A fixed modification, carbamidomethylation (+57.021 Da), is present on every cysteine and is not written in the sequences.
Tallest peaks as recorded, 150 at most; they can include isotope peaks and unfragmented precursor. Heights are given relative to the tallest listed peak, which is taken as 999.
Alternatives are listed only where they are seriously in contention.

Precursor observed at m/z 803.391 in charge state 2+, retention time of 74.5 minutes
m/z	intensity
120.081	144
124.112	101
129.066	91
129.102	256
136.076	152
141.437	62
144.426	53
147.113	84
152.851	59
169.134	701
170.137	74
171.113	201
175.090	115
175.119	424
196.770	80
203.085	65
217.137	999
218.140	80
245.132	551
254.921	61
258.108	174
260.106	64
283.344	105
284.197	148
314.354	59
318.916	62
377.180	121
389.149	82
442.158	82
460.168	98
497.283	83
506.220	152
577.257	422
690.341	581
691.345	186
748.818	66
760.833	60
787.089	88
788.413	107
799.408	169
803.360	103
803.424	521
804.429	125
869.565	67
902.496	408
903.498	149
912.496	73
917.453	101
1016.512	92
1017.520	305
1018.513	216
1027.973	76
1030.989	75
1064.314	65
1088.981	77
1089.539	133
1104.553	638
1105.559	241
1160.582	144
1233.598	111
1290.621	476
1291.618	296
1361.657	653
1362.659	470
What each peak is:
129.066 int AG
175.090 int MA-CO
175.119 y1
203.085 int MA
217.137 a2
218.140 a2 isotope
245.132 b2
258.108 int AGE
260.106 int MAG
377.180 y3
389.149 int MAGE
506.220 y4
577.257 y5
690.341 y6
691.345 y6 isotope
902.496 y8
903.498 y8 isotope
1017.520 y9
1104.553 y10
1105.559 y10 isotope
1233.598 y11
1290.621 y12
1291.618 y12 isotope
1361.657 y13
1362.659 y13 isotope
Candidates:
  IMAGESDVIIAESDR	99%
Modified residues: none
Elemental formula: C66H112N18O26S
Calculated mass: 1604.7716 Da
Explained intensity: 61%
Backbone bonds with an ion: 11 of 14
Source protein: Protein transport protein Sec31A (sec31a, A0A8C4HUC2)
Taxon: Dicentrarchus labrax
Precursor neutral mass: 1604.767 Da
Further peaks fit a co-eluting peptide: VALYAATEANDEIVK/2 at m/z 803.92, with y1 147.113, b2 171.113, b3 284.197, y7 788.413, y8 917.453, y9 1018.513, y10 1089.539, y11 1160.582

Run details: Organism(s): Dicentrarchus labrax. enzyme=trypsin. MS/MS acquired on Q Exactive.